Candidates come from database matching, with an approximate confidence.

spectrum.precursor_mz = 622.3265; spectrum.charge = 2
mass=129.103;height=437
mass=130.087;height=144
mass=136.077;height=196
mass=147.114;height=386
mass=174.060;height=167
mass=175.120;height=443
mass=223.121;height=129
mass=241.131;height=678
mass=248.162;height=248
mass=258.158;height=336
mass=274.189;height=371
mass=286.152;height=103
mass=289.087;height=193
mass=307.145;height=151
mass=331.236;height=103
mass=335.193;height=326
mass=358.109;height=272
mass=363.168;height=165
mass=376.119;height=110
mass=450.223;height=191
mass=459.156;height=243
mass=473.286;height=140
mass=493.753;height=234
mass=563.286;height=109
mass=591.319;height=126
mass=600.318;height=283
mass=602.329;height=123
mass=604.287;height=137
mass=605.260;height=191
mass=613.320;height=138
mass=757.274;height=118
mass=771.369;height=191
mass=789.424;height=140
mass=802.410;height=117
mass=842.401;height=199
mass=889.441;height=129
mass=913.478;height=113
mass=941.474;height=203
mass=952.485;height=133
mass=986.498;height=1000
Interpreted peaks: 175.12 = y1 | 241.13 = b2-NH3 | 258.16 = b2 | 286.15 = y2-NH3 | 473.29 = y4 | 493.75 = y9^2+ | 563.29 = y10-NH3^2+ | 602.33 = y5 | 613.32 = precursor-H2O^2+ | 771.37 = b7 | 802.41 = y7 | 842.40 = b8 | 889.44 = y8 | 913.48 = a9 | 941.47 = b9 | 986.50 = y9
Match: TRPSAEEAVQR (confidence 99%)
Chemical formula: C50H86N18O19; Intensity explained: 46%; Cleavages seen: 8 of 10; Order taken from the database: T1-R2, A5-E6

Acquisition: The sample was sourced from Arabidopsis thaliana. Experimental condition: strain: Col-0; genotype: wild type; material: seedlings (cotyledons); treatment: lincomycin; time: 6 days after sowing; extract: soluble protein fraction. The proteins underwent trypsin digestion. The data come from Q Exactive.